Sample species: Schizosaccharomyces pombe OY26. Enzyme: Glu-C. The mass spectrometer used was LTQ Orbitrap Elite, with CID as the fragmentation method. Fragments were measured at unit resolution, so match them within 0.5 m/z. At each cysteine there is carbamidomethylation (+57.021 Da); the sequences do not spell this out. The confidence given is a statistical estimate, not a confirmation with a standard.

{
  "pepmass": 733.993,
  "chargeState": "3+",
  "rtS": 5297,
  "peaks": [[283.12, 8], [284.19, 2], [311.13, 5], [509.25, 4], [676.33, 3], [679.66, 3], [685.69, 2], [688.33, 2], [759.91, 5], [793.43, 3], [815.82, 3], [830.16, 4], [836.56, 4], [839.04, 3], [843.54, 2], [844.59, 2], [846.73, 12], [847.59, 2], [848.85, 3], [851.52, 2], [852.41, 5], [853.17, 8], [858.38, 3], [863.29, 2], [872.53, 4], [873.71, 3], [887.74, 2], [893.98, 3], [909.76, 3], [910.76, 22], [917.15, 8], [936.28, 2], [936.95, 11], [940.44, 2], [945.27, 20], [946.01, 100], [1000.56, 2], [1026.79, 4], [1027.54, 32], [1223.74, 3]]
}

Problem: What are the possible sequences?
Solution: FYADWCGYCKRLAPTYE (confidence 99%)

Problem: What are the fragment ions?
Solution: 283.12 -> a(2) | 509.25 -> y(4) | 676.33 -> b(10) 2+ | 846.73 -> b(13) 2+ | 852.41 -> y(13) 2+ | 945.27 -> y(15) 2+ or b(15) 2+

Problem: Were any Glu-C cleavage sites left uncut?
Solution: No, none.

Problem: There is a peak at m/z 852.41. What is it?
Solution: The peak at m/z 852.41 is assigned to y(13) 2+, which represents the last 13 residues (WCGYCKRLAPTYE), charge 2+.